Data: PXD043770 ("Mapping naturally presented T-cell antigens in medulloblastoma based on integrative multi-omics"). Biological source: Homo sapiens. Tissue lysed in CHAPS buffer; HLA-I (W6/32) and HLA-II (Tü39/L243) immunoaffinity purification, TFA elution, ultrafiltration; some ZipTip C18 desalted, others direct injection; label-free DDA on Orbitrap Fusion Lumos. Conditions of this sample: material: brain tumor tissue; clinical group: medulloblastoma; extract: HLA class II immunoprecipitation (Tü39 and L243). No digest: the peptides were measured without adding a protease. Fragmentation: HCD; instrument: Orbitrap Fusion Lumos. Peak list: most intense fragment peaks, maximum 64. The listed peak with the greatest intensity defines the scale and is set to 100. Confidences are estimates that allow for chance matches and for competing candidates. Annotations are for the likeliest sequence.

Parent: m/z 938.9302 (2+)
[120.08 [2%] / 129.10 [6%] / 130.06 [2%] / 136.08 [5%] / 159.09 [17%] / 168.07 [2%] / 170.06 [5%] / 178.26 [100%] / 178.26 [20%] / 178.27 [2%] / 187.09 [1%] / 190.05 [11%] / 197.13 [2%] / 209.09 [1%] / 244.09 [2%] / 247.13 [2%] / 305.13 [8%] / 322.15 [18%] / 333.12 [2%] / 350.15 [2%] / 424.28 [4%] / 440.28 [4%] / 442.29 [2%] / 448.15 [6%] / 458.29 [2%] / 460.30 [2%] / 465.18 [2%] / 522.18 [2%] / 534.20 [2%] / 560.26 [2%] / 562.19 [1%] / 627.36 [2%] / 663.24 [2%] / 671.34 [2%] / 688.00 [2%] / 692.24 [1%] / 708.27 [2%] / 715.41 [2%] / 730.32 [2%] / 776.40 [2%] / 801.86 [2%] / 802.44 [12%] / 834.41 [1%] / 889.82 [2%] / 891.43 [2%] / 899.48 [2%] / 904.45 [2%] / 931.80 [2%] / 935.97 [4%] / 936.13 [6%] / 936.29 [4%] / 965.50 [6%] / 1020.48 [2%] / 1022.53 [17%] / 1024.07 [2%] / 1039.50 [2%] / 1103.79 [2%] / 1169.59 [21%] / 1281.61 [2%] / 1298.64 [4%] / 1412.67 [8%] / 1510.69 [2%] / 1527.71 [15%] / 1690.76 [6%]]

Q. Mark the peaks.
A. 247.13: y2+ | 715.41: y6+ | 802.44: y7+ | 965.50: y8+ | 1022.53: y9+ | 1169.59: y10+ | 1298.64: y11+ | 1412.67: y12+ | 1527.71: y13+ | 1690.76: y14+ | 350.15: b2+ | 465.18: b3+ | 708.27: b5+ | 1281.61: y11-NH3+ | 1510.69: y13-NH3+ | 562.19: b4-NH3+ | 322.15: a2+ | 522.18: int. YDNE | 120.08: immonium F | 136.08: immonium Y | 159.09: immonium W

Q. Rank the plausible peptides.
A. WYDNEFGYSNRVVDL, 0.99

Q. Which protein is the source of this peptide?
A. Glyceraldehyde-3-phosphate dehydrogenase (GAPDH, P04406), residues 313 to 327.